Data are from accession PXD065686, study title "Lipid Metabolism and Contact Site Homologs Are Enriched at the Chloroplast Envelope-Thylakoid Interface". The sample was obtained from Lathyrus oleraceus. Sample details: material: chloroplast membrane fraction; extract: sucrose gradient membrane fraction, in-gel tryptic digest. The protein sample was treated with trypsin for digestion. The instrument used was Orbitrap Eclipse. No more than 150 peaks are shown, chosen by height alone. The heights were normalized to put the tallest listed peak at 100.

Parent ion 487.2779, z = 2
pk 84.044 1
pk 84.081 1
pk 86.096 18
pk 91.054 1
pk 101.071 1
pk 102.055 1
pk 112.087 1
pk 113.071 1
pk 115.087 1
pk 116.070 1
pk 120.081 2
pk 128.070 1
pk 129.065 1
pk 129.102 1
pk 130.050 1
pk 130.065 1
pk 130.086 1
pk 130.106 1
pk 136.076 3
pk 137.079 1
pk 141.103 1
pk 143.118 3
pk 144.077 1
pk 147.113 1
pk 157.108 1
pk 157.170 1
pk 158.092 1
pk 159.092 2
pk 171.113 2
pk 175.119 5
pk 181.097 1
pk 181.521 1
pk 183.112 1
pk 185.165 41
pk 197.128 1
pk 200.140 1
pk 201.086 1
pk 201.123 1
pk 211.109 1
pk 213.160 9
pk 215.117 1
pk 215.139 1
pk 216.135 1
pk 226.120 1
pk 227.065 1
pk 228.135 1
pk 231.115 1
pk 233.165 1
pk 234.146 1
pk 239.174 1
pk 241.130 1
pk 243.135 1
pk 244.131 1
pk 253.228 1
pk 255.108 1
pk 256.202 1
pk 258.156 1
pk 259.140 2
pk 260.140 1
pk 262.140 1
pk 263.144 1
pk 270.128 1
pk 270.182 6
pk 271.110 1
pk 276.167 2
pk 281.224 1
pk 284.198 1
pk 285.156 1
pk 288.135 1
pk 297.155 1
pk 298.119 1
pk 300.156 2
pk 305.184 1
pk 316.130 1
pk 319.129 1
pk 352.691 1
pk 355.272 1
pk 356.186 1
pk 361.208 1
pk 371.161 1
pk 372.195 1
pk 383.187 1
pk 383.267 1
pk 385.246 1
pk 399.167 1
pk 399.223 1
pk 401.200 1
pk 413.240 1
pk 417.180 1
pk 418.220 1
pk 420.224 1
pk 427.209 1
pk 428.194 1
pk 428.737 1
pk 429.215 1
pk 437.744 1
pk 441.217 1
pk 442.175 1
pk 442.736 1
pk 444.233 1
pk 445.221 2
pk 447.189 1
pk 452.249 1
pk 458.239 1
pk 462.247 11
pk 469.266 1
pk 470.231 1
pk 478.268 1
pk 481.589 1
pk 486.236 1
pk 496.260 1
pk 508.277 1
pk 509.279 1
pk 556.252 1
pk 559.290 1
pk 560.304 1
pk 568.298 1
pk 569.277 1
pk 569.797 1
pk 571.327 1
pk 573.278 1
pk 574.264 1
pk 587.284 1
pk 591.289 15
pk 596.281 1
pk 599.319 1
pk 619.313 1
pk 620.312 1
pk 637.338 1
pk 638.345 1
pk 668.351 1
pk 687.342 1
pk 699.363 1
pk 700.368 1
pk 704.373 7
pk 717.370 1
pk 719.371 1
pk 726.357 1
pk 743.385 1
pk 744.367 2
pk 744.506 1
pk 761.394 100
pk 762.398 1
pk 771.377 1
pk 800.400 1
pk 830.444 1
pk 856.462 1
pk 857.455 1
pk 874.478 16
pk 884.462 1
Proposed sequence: VLGLEWTR
How sure: almost certain
Chemical formula: C45H72N12O12; Calculated monoisotopic mass: 972.5393 Da; Mass error: +2.0 ppm; Intensity explained: 90%; Bond coverage: 7 of 7; Taxon: Pisum sativum; Measured neutral mass: 972.541 Da; Residues the ladder does not order: none
Fragment annotation:
761.394 y6
185.165 a2
86.096 L/I immonium
874.478 y7
591.289 y4
462.247 y3
213.160 b2
704.373 y5
270.182 b3
175.119 y1
143.118 int LG-CO
445.221 y3-NH3
171.113 int LG
159.092 W immonium
744.367 y6-NH3
276.167 y2
259.140 y2-NH3
300.156 int GLE
573.278 y4-H2O
743.385 y6-H2O
355.272 a4
437.744 y7^2
486.236 int GLEW
158.092 y1-NH3
288.135 int WT
84.044 E-H2O immonium
352.691 y5^2
574.264 y4-NH3
243.135 int LE
284.198 int LGL
762.398 y6 M+1
102.055 E immonium
215.139 int LE-CO
413.240 int LGLE
298.119 int EW-H2O
316.130 int EW
112.087 R-NH3 immonium
399.167 int EWT-H2O
857.455 y7-NH3
157.108 y1-H2O
383.267 b4
444.233 y3-H2O
856.462 y7-H2O
417.180 int EWT
258.156 y2-H2O
260.140 int WT-CO
687.342 y5-NH3
429.215 int LEW
372.195 y6-H2O^2
428.737 y7-H2O^2
478.268 precursor-H2O^2